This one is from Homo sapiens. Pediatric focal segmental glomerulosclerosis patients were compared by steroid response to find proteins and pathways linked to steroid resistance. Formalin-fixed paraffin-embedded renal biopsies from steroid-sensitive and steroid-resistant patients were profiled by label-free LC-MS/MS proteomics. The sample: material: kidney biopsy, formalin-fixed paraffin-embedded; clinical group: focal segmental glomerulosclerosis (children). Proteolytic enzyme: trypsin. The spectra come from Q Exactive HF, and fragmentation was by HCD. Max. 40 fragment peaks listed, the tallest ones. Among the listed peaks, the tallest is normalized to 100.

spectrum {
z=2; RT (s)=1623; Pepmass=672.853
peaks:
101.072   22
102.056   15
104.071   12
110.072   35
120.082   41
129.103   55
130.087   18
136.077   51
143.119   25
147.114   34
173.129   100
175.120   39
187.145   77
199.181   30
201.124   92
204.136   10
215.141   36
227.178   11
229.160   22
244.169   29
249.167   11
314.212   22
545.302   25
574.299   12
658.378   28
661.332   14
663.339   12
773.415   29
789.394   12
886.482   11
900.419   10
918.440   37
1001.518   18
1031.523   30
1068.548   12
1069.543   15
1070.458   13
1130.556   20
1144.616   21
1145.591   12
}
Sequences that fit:
* TLEDIDLGPTE(+14.02)K [85%]
Modifications: methylation on E11 | Formula: C58H97N13O23 | Intensity explained: 33% | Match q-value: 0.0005 | Source protein: Citramalyl-CoA lyase, mitochondrial (CLYBL, Q8N0X4) | Protein positions: 93-104 | Protein's organism: Homo sapiens | Residues the ladder does not order: T1-L2, G8-E11
Peak labels: a2 at 187.145 | y1-H2O at 129.103 | b2 at 215.141 | y1 at 147.114 | y7 at 773.415 | y6 at 658.378 | y5 at 545.302 | y10 at 1130.556 | y1-NH3 at 130.087 | y9 at 1001.518 | E immonium at 102.056 | y8 at 886.482